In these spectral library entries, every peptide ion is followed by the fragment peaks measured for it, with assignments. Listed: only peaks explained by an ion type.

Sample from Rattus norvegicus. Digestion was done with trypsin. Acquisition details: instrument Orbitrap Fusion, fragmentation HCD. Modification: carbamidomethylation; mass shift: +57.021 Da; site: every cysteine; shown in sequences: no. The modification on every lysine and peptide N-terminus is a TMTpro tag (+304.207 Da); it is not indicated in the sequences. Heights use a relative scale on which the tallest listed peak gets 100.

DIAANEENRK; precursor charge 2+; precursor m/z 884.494
305.214 27 cleaved tag
420.241 100 b1+
451.320 33 y1+
505.331 11 a2+
533.326 30 b2+
576.367 3 a3+
590.393 4 y2-NH3+
604.363 21 b3+
607.421 5 y2+
674.879 17 y9++
675.400 9 b4+
704.438 18 y3-NH3+
721.464 45 y3+
789.443 9 b5+
833.481 6 y4-NH3+
850.507 20 y4+
875.984 13 prec-NH3++
918.484 8 b6+
961.538 4 y5-H2O+
979.548 5 y5+
1047.526 5 b7+
1076.564 10 y6-NH3+
1093.592 12 y6+
1164.629 14 y7+
1235.667 24 y8+
1317.673 4 b9+
1331.728 10 y9-NH3+
1348.750 70 y9+
Conf.: 0.99

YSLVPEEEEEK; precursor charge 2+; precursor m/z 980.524
136.076 3 imm(Y)
199.108 5 int. PE-CO
201.124 2 int. SL
227.103 6 int. PE
241.082 5 int. EE-H2O
259.093 5 int. EE
305.215 28 cleaved tag
356.146 8 int. PEE
370.125 2 int. EEE-H2O
388.135 3 int. EEE
440.283 37 a1+
451.320 47 y1+
468.278 53 b1+
485.189 6 int. PEEE
527.316 12 a2+
537.300 19 b2-H2O+
555.310 92 b2+
562.353 5 y2-H2O+
580.363 21 y2+
614.231 5 int. PEEEE
640.400 35 a3+
650.384 41 b3-H2O+
668.395 100 b3+
691.395 6 y3-H2O+
709.406 14 y3+
739.468 20 a4+
743.273 6 int. PEEEEE
767.463 56 b4+
838.448 6 y4+
949.483 3 y5-H2O+
967.492 8 y5+
1078.523 2 y6-H2O+
1096.535 3 y6+
1175.578 8 y7-H2O+
1193.586 53 y7+
1292.653 4 y8+
1492.777 2 y10+
Conf.: 0.99

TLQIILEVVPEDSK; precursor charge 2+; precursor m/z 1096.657
197.129 1 int. VP
199.181 2 int. II-CO
215.139 1 int. LE-CO
227.103 1 int. PE
227.176 3 int. II
242.150 3 int. LQ
243.134 4 int. LE
305.215 14 cleaved tag
338.208 1 int. ILE-H2O
342.130 2 int. PED
342.202 3 int. LEV
355.234 4 int. LQI
356.218 3 int. ILE
378.267 6 a1+
406.262 42 b1+
429.162 2 int. PEDS
451.320 16 y1+
455.287 2 int. ILEV
491.352 6 a2+
501.336 8 b2-H2O+
519.347 33 b2+
538.353 49 y2+
619.411 13 a3+
629.395 4 b3-H2O+
635.370 2 y3-H2O+
647.405 100 b3+
653.380 14 y3+
732.495 13 a4+
742.480 2 b4-H2O+
743.464 1 b4-NH3+
760.490 72 b4+
764.412 2 y4-H2O+
782.422 3 y4+
845.579 5 a5+
856.550 1 b5-NH3+
861.465 6 y5-H2O+
873.574 48 b5+
879.475 82 y5+
958.663 2 a6+
960.532 1 y6-H2O+
978.544 16 y6+
986.658 23 b6+
1077.612 4 y7+
1087.705 2 a7+
1098.675 2 b7-NH3+
1115.701 36 b7+
1186.774 2 a8+
1188.644 2 y8-H2O+
1206.652 3 y8+
1214.769 10 b8+
1313.837 2 b9+
1319.741 3 y9+
1432.822 2 y10+
Conf.: 0.99

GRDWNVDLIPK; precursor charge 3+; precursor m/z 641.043
159.092 5 imm(W)
274.690 7 y2++
301.130 2 int. WN
305.215 12 cleaved tag
317.186 7 b3++
329.146 3 int. NVD
362.236 3 b1+
451.320 28 y1+
467.247 2 b5++
501.311 2 b2-NH3+
548.373 100 y2+
574.295 60 b7++
616.338 11 b3-NH3+
630.837 11 b8++
633.364 6 b3+
661.457 3 y3+
774.541 2 y4+
802.418 4 b4-NH3+
916.460 3 b5-NH3+
933.485 2 b5+
1130.556 8 b7-NH3+
1147.582 38 b7+
1243.635 3 b8-NH3+
1260.665 11 b8+
1345.755 13 a9+
1373.749 4 b9+
Conf.: 0.99